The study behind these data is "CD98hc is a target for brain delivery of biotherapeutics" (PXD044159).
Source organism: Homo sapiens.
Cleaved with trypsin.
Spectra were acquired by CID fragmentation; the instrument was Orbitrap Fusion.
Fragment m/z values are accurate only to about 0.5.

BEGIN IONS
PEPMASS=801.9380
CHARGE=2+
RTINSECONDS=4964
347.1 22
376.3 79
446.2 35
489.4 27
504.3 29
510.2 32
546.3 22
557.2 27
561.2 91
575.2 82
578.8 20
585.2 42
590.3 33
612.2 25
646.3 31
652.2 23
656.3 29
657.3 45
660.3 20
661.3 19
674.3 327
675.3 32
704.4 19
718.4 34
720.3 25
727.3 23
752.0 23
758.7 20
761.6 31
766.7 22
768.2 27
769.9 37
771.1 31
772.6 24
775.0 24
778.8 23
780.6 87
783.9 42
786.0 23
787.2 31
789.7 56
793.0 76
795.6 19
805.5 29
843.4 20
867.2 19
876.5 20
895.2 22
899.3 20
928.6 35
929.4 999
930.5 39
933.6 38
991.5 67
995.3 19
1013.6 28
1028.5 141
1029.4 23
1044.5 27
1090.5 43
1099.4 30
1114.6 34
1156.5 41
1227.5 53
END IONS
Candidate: IDAFQVPQEAQK(+229.16) (firm)
Precursor error: -0.1 ppm; Backbone bonds with an ion: 6 of 11; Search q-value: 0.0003; Protein: Utrophin (UTRN, P46939); Protein positions: 1368-1379
Ions assigned:
  376.3 y1
  504.3 y2
  704.4 y4
  929.4 y6
  1028.5 y7
  1156.5 y8
  674.3 b6
  899.3 b8
  1099.4 b10
  1227.5 b11
  656.3 b6-H2O
  657.3 b6-NH3
  646.3 a6
  575.2 b5 or y3
  675.3 b6 isotope
  930.5 y6 isotope
  1029.4 y7 isotope